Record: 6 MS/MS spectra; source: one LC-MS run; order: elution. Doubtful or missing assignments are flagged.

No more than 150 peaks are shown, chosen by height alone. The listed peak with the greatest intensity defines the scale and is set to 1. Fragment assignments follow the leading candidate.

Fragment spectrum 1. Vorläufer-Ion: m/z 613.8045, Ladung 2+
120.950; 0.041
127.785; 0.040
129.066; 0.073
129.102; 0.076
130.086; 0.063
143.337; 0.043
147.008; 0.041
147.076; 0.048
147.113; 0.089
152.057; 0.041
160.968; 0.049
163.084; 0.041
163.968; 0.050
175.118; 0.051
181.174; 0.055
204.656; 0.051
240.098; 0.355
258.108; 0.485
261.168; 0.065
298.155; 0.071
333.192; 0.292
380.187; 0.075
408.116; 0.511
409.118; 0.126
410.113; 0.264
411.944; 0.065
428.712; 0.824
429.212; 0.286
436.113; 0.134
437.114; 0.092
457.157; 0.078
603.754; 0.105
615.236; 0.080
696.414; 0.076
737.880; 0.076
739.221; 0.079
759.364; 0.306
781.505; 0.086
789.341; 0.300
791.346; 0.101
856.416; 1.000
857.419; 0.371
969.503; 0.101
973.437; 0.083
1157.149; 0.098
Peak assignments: 175.118 = y1; 759.364 = y6; 380.187 = y6(2+); 856.416 = y7; 428.712 = y7(2+); 969.503 = y8; 258.108 = b2; 240.098 = b2-H2O; 429.212 = y7(2+) isotope; 857.419 = y7 isotope
Candidate: EQLPPETQER, probability 0.80 / none of these, probability 0.20

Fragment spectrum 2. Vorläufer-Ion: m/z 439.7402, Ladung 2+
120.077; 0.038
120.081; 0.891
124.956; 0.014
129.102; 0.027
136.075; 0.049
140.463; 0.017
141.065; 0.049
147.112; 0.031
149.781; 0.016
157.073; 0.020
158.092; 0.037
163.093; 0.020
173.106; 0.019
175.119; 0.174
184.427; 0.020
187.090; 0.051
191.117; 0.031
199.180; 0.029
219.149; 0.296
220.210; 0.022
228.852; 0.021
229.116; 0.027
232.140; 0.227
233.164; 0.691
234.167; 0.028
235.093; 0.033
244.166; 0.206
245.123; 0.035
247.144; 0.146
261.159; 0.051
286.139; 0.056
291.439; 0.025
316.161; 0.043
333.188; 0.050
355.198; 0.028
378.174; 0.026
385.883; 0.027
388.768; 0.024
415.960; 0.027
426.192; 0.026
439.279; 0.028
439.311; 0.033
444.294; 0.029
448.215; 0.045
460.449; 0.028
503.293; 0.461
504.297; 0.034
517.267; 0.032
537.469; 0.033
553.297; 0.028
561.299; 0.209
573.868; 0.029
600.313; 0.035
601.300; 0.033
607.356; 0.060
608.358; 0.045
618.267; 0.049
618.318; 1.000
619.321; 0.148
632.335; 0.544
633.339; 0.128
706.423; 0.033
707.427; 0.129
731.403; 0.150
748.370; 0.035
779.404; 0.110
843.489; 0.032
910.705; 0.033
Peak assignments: 175.119 = y1; 232.140 = y2; 448.215 = y4; 561.299 = y5; 632.335 = y6; 779.404 = y7; 247.144 = b2; 158.092 = y1-NH3; 219.149 = a2; 120.081 = imm. F; 633.339 = y6 isotope
Candidate: VFALTDGR, probability 0.80 / VFALDTGR, probability 0.10
Two adjacent residues could be the other way round.

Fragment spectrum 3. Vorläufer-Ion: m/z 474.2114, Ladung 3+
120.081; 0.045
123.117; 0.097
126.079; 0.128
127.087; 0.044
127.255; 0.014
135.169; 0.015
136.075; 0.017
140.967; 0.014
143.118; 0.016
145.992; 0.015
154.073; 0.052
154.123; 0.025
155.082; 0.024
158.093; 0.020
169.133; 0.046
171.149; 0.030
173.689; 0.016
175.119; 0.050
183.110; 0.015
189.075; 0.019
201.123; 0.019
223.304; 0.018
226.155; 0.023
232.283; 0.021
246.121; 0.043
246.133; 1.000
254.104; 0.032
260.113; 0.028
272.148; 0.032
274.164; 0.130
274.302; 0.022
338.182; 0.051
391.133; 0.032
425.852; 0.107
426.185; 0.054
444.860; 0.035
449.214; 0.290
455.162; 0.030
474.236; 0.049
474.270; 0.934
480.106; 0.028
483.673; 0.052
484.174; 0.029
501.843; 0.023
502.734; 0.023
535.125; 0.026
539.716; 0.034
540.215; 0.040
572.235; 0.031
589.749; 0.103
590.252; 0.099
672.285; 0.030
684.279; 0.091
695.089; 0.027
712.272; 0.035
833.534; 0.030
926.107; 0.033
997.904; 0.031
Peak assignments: none
Candidate: no reliable match

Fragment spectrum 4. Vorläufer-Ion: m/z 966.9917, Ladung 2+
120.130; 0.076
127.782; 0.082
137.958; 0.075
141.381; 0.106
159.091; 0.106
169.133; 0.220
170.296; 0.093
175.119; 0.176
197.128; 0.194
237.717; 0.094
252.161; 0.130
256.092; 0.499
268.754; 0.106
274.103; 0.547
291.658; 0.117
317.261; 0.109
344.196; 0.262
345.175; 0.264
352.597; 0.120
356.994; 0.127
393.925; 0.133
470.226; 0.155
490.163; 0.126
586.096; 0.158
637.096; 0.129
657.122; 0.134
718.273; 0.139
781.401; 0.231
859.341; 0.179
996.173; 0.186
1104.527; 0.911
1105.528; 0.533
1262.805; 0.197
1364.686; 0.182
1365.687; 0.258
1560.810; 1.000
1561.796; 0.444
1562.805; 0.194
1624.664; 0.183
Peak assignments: 175.119 = y1; 1104.527 = y11; 1364.686 = y13; 1560.810 = y15; 274.103 = b3; 470.226 = b5; 256.092 = b3-H2O; 169.133 = internal VP-CO; 197.128 = internal VP; 344.196 = internal PVF; 1105.528 = y11 isotope; 1365.687 = y13 isotope
Candidate: GTDVPVFIGDQTTGDGVVR, probability 0.90
Order not shown by the fragments: G1-D3, F7-I8, G9-V18

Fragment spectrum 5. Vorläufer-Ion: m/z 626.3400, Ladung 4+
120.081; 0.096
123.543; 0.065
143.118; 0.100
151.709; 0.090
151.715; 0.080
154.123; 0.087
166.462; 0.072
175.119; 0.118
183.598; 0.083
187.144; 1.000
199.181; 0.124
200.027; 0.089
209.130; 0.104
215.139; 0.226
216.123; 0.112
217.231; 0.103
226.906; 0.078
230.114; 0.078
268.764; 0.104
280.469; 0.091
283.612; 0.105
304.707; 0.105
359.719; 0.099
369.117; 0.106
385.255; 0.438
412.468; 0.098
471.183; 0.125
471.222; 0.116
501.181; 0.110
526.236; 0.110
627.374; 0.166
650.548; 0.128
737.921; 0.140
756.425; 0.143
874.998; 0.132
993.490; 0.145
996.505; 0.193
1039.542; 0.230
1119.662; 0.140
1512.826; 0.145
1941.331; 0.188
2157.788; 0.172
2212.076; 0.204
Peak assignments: 175.119 = y1; 385.255 = y3; 756.425 = y6; 1039.542 = y9; 215.139 = b2; 187.144 = a2; 120.081 = imm. F
Candidate: TLLLAAIHDRPFDPADELEPLR, probability 0.60 / none of these, probability 0.40

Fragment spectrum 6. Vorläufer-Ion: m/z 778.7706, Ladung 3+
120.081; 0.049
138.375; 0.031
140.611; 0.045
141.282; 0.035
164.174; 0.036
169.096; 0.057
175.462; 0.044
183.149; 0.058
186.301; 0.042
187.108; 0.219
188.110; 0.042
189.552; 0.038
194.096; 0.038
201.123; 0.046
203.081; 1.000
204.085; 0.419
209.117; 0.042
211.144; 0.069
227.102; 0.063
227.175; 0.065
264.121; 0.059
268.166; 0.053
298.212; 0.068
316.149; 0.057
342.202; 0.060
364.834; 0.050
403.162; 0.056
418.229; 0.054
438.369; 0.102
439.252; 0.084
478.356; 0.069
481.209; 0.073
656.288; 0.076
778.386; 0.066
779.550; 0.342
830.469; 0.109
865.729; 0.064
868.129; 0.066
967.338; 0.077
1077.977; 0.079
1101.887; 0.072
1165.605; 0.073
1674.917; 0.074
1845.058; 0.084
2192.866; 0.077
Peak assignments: none
Candidate: no peptide assigned

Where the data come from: Sample source (organism): Candidatus Thiodictyon syntrophicum str. Cad16. Proteins were proteolysed with trypsin. MS/MS on Q Exactive, fragmentation by HCD.